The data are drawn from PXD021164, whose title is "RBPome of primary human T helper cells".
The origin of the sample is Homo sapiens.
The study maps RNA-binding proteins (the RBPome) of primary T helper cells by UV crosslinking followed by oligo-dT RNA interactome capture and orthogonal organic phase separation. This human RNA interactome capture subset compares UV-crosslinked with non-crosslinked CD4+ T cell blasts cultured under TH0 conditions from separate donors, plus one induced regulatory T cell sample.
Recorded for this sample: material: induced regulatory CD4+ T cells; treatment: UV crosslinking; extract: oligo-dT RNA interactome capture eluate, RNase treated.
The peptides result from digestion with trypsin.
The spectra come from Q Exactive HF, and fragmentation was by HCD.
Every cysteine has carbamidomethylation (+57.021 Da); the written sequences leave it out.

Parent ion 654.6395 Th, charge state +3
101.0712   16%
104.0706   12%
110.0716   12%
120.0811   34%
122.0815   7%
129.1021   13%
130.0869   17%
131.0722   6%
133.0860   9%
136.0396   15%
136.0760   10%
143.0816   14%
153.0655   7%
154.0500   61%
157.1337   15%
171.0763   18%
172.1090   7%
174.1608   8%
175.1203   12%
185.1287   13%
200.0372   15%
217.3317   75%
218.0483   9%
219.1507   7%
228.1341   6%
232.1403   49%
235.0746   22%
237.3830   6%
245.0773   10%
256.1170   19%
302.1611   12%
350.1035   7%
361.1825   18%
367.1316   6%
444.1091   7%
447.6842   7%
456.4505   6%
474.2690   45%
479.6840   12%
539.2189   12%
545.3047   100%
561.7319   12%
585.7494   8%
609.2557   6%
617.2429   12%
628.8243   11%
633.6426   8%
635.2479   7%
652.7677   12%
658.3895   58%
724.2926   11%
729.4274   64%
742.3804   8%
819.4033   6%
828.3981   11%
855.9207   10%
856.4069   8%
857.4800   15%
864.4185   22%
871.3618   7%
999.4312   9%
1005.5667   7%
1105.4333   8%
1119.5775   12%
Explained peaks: 101.0712 (imm(Q)), 110.0716 (imm(H)), 120.0811 (imm(F)), 157.1337 (internal AL-CO), 171.0763 (b2-CH4SO), 175.1203 (y1), 185.1287 (internal AL), 228.1341 (internal LN), 232.1403 (y2), 235.0746 (b2), 245.0773 (internal DE), 350.1035 (b3), 361.1825 (y3), 474.2690 (y4), 479.6840 (b8++), 545.3047 (y5), 617.2429 (b10++), 628.8243 (y11++), 652.7677 (b11++), 658.3895 (y6), 729.4274 (y7), 742.3804 (y13++), 855.9207 (y15-NH3++), 857.4800 (y8), 864.4185 (y15++), 1105.4333 (b9), 1119.5775 (y10)
Match: SM[+15.9949]DELNHDFQALALEGR, secure
Elemental formula: C82H128N24O30S
Calculated monoisotopic mass: 1960.8949 Da
Mass error: +0.9 ppm
Intensity explained: 57%
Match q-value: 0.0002
Neutral mass: 1960.897 Da